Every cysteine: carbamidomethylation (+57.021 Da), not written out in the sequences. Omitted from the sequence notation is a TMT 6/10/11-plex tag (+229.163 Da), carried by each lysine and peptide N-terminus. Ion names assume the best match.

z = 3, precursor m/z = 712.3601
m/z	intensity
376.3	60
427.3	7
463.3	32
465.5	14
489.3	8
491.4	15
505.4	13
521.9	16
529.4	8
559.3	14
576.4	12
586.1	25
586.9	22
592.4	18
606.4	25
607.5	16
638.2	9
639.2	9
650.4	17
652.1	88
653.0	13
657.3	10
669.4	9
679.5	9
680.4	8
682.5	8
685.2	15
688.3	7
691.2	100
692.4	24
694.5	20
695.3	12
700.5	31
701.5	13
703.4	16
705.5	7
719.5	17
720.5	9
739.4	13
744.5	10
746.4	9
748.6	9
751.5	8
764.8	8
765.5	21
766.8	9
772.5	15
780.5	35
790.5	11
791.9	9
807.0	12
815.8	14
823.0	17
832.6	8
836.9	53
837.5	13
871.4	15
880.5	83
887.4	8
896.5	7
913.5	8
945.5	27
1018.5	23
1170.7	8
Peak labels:
b11-H2O^2: 652.1
b16^2: 945.5
b4: 592.4
y14^2: 772.5
b3: 505.4
y6-NH3: 669.4
Best match: GSMSDSANILDEVPFPAR, 65% / LCSLYENDCIFDK, 10%
Precursor neutral mass: 2134.058 Da

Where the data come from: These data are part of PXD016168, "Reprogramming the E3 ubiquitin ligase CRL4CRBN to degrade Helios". The biological material was derived from Homo sapiens. Conditions of this sample: run type: fraction series; strain: Jurkat; material: cells; health: T-cell acute lymphoblastic leukemia cell line; time: 4 hours; tmt channels: vehicle (DMSO) x3, ALV1 1 µM, ALV2 1 µM; fraction: 9. The peptides come from proteins digested with trypsin. How were the spectra acquired? On Orbitrap Fusion Lumos, using CID. The fragment scans are low resolution (about ±0.5 m/z).